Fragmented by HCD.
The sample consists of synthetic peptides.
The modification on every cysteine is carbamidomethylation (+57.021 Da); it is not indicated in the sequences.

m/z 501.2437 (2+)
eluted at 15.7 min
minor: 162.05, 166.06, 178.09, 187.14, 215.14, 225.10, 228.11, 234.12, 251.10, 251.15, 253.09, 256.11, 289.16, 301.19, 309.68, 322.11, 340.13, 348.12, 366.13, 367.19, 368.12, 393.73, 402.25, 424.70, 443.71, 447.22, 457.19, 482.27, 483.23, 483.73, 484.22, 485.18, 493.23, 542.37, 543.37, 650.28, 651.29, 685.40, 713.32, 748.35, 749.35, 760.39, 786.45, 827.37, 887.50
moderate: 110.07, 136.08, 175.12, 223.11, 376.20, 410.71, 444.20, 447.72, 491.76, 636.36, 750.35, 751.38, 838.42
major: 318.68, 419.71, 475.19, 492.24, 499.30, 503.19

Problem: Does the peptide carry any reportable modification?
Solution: No, none.

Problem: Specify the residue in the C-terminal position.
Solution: That is arginine (R).

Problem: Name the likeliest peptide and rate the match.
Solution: YSDHPLNR 0.99

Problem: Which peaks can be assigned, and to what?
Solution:
175.12  y1
289.16  y2
402.25  y3
499.30  y4
636.36  y5
318.68  y5 2+
751.38  y6
376.20  y6 2+
838.42  y7
419.71  y7 2+
251.10  b2
366.13  b3
503.19  b4
713.32  b6
827.37  b7
482.27  y4-NH3
367.19  y6-H2O 2+
410.71  y7-H2O 2+
348.12  b3-H2O
485.18  b4-H2O
223.11  a2
475.19  a4
492.24  prec-H2O 2+
225.10  int DH-CO
253.09  int DH
322.11  int SDH-H2O
340.13  int SDH
110.07  Imm-H
136.08  Imm-Y